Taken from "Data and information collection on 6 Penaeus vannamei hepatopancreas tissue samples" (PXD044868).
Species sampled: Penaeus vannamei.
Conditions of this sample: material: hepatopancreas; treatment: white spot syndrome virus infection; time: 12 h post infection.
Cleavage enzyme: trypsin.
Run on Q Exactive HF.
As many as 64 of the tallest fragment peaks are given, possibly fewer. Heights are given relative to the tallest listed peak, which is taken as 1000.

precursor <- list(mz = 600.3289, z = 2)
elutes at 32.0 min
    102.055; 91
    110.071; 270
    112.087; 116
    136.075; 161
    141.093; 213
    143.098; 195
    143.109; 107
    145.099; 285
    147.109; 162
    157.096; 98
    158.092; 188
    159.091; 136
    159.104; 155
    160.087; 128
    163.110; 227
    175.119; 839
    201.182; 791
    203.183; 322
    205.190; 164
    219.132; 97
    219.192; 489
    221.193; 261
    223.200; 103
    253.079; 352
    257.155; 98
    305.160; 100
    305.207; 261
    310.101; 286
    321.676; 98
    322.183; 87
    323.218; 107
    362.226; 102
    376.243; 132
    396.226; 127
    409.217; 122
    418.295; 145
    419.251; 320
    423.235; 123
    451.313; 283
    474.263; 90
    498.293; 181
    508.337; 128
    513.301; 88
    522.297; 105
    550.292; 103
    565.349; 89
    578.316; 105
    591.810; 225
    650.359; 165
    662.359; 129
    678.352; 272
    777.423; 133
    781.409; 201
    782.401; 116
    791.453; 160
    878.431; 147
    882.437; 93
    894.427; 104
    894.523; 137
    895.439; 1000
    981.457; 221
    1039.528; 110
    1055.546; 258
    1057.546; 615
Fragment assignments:
112.087,immonium R-NH3
158.092,y1-NH3
175.119,y1
305.160,y2-NH3
322.183,y2
419.251,b1
423.235,y3
522.297,y4
550.292,b2
591.810,precursor-NH3 2+
650.359,y5
678.352,b3
777.423,b4
781.409,y6
Interpretation: [+304.2054]-NMQVTFR (confident)
Elemental formula: C45[13C]7H86N15[15N]O14S
Precursor mass error: -0.2 ppm
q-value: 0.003
Residues whose order the peaks leave open: none